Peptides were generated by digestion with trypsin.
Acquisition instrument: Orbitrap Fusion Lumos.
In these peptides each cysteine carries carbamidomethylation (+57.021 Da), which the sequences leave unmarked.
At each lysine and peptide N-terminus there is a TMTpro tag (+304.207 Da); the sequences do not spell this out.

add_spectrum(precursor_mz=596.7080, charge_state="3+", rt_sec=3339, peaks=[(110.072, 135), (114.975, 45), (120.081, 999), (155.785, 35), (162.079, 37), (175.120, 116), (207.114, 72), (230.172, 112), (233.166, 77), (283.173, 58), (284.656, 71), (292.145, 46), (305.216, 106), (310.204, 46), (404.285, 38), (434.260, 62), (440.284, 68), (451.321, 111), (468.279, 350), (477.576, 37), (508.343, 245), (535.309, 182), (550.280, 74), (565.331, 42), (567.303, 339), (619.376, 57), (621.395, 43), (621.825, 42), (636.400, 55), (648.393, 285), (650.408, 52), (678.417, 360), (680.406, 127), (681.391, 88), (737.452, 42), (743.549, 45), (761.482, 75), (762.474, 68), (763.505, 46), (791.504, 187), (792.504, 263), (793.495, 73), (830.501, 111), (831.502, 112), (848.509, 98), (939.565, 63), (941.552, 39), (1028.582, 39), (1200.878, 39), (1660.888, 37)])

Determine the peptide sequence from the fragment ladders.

The precursor ion (m/z 596.7080, charge 3+) has a neutral mass of 1787.102 Da.

y ladder from the C-terminus, baseline water + proton = 19.018:
y1 451.321: +432.303 = K(+304.21)
y2 508.343: +57.022 = G
y3 636.400: +128.057 = Q
y4 737.452: +101.052 = T
Intact peptide (MH+) less the final y ion: 1050.66 = a gap, not read here

Reading from the N-terminal end, the b series starts at a proton (1.007):
b1 468.279: +467.272 = Y with the terminal +304.21
b2 565.331: +97.052 = P
b3 678.417: +113.086 = L/I
b4 791.504: +113.087 = L/I

Joining the ladders at b 791.504 and y 737.452: 260.16 = possibly F + L/I (order not shown)

Combined: YPLL(260.16 Da)TQGK. These steps give only the mass of each gap. L stands for leucine or isoleucine, which have the same mass.

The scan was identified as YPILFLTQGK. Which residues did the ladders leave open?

260.16 = FL (calculated 260.152)
Total: 1787.084 Da calculated, 1787.102 Da from the precursor.

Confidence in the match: 90%
Annotation: 120.081 = F immonium | 305.216 = whole tag | 440.284 = a1 | 451.321 = y1 | 468.279 = b1 | 508.343 = y2 | 565.331 = b2 | 619.376 = y3-NH3 | 636.400 = y3 | 678.417 = b3 | 737.452 = y4 | 763.505 = a4 | 791.504 = b4